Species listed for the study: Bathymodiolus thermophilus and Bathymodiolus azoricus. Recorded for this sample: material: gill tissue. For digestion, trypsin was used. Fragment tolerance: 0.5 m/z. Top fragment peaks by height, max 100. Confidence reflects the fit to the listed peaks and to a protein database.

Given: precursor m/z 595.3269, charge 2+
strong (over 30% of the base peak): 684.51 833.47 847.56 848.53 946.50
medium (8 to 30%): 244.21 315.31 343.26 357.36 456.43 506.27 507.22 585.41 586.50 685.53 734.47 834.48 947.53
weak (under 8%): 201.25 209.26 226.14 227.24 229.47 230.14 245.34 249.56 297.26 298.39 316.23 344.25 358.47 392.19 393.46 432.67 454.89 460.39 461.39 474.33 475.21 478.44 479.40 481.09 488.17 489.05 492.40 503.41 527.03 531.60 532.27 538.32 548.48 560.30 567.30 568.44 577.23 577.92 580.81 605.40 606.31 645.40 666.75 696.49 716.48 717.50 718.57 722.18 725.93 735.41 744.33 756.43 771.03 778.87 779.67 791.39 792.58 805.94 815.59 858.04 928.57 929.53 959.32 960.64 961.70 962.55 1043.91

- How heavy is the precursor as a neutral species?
  1188.639 Da, obtained as 2 × (m/z − 1.00728).

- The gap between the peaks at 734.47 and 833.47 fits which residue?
  The spacing comes out at 99.00. That corresponds to valine (V), residue mass 99.07.

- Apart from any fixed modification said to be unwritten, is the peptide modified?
  No modifications to list.

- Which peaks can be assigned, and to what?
  847.56 = y(7), 946.50 = b(9), 684.51 = y(6), 848.53 = y(7) iso1, 833.47 = b(8), 506.27 = b(5), 585.41 = y(5), 244.21 = y(2), 357.36 = y(3), 315.31 = a(4), 343.26 = b(4), 947.53 = b(9) iso1, 685.53 = y(6) iso1, 456.43 = y(4), 834.48 = b(8) iso1, 734.47 = b(7), 507.22 = b(5) iso1, 230.14 = b(3), 960.64 = y(8), 605.40 = b(6), 481.09 = y(8)^2, 815.59 = b(8)-H2O, 538.32 = y(9)^2, 226.14 = y(2)-H2O, 735.41 = b(7) iso1, 358.47 = y(3) iso1, 716.48 = b(7)-H2O, 961.70 = y(8) iso1, 606.31 = b(6) iso1

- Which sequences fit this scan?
  GGDIYVEVLPK, probability 99%